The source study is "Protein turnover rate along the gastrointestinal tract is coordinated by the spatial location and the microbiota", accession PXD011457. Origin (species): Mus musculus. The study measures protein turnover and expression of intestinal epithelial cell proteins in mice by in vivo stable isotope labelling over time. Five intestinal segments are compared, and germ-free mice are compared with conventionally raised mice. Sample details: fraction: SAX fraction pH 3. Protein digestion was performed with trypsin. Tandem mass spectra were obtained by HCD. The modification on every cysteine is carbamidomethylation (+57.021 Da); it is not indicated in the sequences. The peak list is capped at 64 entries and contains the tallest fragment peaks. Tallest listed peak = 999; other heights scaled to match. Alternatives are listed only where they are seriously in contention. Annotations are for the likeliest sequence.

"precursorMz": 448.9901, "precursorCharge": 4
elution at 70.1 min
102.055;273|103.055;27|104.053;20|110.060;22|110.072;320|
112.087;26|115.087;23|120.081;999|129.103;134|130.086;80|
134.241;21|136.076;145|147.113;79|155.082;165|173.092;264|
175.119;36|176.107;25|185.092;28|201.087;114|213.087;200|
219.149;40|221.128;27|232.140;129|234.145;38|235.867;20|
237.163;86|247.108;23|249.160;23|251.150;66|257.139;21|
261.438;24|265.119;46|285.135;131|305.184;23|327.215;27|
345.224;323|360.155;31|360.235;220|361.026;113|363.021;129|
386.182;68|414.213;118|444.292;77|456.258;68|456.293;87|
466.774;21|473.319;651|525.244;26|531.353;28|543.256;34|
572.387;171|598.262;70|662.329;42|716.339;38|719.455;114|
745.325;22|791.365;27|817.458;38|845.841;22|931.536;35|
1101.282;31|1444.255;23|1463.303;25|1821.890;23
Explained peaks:
147.113	y1 +K
360.235	y3 +GR
473.319	y4 +L
237.163	y4(2+)
572.387	y5 +V
719.455	y6 +F
931.536	y8 +PD
201.087	b2 +AE
129.103	y1-H2O
130.086	y1-NH3
456.293	y4-NH3
817.458	y7-NH3
173.092	a2
185.092	PD-CO internal
213.087	PD internal
251.150	IH internal
257.139	HF-CO internal
285.135	HF internal
327.215	LGR internal
360.155	PDF internal
386.182	HFT internal
414.213	YIH internal
543.256	EYIH internal
102.055	imm(E)
110.072	imm(H)
112.087	imm(R-NH3)
120.081	imm(F)
136.076	imm(Y)
Top candidate: AEYIHFTPDFVLGRK (0.99)
Calculated mass: 1791.9308 Da
Precursor mass error: +0.3 ppm
Matched intensity: 71%
Bonds covered: 7 of 14
Order not shown by the fragments: A1-E2, Y3-T7, P8-D9, G13-R14